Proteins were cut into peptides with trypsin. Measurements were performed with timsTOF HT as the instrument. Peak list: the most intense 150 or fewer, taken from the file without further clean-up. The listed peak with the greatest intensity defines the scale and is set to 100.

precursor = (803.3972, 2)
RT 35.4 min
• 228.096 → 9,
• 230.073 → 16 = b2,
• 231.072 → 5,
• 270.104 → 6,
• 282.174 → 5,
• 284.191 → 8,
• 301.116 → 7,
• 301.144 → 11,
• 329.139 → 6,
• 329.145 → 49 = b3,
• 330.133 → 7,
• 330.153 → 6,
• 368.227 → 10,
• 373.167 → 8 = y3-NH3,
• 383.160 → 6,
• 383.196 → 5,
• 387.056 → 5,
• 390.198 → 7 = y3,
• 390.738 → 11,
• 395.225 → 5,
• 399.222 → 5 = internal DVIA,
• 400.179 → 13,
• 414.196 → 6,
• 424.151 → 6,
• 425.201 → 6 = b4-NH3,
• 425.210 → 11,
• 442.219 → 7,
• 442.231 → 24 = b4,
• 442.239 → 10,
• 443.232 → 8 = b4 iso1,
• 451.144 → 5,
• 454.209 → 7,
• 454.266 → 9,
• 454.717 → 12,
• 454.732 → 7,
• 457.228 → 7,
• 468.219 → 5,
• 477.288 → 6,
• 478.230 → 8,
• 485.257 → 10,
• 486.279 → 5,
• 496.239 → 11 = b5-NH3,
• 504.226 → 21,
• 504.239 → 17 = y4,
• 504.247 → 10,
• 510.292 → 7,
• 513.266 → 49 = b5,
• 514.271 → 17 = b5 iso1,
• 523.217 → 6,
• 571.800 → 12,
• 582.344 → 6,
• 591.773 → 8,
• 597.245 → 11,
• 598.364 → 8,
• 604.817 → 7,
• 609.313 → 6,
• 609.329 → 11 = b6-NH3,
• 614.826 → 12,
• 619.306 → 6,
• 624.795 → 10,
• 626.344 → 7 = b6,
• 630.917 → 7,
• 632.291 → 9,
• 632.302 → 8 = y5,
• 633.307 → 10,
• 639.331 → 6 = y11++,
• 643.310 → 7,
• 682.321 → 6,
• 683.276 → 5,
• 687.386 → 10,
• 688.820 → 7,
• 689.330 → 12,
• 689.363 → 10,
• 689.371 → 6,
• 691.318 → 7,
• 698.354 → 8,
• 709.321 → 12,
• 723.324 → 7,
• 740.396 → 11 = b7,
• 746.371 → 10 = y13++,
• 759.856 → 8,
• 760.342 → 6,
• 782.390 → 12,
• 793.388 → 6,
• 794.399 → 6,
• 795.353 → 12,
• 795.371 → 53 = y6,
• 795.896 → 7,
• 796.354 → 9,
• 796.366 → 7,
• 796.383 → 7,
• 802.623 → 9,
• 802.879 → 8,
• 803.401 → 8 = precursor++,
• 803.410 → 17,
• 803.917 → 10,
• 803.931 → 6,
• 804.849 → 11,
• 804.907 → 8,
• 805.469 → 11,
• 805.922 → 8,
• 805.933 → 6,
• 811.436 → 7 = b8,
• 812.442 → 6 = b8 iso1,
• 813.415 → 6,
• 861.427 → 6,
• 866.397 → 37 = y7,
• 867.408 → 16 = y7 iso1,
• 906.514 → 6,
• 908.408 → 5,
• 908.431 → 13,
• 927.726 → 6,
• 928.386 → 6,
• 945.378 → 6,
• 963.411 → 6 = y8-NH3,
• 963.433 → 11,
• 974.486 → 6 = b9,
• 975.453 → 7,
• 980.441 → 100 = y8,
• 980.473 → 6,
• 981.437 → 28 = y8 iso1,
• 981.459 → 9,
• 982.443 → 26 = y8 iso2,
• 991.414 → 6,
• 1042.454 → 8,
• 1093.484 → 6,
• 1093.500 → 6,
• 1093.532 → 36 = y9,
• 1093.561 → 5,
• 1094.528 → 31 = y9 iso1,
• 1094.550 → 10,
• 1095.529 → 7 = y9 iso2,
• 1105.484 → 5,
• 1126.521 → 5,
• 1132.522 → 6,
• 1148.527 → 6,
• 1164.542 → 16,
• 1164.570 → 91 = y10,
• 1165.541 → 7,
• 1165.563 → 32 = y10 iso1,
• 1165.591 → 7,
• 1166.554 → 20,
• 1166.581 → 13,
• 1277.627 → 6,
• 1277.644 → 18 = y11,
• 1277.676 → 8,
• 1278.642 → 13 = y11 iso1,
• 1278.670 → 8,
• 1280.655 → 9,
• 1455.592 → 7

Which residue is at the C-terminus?
K (lysine).

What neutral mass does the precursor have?
The neutral mass is 1604.780 Da, from (m/z − 1.00728) × 2.

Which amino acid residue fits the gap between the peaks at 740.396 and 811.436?
The gap comes to 71.040. The residue that fits is alanine (A), residue mass 71.037.

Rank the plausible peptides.
NDVIAINAYQNDQK
Chance of being right: 0.99

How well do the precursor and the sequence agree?
Error in ppm: +0.2 (calculated m/z 803.3970).

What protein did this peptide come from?
Phosphoglucomutase/phosphomannomutase (NEF87_004030, A0ABY6HW59), residues 202 to 215.